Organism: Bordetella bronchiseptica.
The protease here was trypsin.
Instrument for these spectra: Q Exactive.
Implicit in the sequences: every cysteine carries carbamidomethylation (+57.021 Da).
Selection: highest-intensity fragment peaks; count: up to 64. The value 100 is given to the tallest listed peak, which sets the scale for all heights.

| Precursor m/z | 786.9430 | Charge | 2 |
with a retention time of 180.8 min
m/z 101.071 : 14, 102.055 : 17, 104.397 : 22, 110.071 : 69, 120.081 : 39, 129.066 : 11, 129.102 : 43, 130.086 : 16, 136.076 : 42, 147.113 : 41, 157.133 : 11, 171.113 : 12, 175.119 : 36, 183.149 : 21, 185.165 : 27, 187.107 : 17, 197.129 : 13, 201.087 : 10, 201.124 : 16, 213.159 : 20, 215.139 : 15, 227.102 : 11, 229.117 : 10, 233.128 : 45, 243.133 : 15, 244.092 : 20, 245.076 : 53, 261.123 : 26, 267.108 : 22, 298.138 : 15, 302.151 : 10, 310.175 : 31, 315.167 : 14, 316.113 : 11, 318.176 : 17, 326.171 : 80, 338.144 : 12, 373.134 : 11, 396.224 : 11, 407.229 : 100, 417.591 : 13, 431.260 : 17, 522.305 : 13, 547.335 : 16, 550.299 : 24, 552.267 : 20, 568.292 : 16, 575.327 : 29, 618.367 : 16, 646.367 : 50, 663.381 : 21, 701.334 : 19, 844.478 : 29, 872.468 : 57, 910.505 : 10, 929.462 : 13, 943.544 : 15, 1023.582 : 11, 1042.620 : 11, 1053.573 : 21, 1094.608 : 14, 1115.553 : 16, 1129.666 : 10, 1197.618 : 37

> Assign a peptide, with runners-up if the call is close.
#1 VLEHALFSVGIPYK (prob. 99%)

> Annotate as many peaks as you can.
147.11 y1 | 310.18 y2 | 407.23 y3 | 910.51 y8 | 1023.58 y9 | 213.16 b2 | 550.30 b5 | 663.38 b6 | 1053.57 b10 | 129.10 y1-H2O | 130.09 y1-NH3 | 185.17 a2 | 522.31 a5 | 338.14 internal EHA | 102.06 imm(E) | 110.07 imm(H) | 120.08 imm(F) | 136.08 imm(Y)

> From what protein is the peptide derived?
DNA 3'-5' helicase (L490_1985, A0ABR4RCE1), residues 357 to 370.